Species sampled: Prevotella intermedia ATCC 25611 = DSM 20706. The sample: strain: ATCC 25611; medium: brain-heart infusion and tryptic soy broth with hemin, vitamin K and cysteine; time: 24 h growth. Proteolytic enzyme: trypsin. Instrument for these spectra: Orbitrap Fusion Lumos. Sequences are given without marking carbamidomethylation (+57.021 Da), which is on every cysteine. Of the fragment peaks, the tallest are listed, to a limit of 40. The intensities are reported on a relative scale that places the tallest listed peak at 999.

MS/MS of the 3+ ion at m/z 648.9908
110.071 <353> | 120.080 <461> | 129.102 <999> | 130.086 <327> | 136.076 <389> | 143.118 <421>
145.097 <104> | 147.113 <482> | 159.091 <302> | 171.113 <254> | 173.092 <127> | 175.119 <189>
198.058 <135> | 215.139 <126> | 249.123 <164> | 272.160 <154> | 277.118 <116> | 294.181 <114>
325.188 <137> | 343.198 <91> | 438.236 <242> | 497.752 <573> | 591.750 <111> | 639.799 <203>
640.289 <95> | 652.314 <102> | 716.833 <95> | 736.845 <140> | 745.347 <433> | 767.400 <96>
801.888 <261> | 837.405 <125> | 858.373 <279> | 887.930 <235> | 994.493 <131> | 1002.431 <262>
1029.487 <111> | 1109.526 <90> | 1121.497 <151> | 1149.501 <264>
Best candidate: AVTAIGEWNETRGHFEK
Confidence in the match: 90%
Next best: n/a
PTMs: none | Formula: C86H129N25O27 | Share of listed intensity explained: 61% | Cleavages seen: 7 of 16 | Observed mass: 1943.951 Da
Fragment assignments: y1 147.113 | y10++ 652.314 | y11++ 716.833 | y12++ 745.347 | y13++ 801.888 | y14++ 837.405 | y15++ 887.930 | b2 171.113 | b3 272.160 | b4 343.198 | y1-H2O 129.102 | y1-NH3 130.086 | b4-H2O 325.188 | a2 143.118 | internal TA-CO 145.097 | internal TA 173.092 | internal FE-CO 249.123 | internal FE 277.118 | immonium H 110.071 | immonium F 120.080 | immonium W 159.091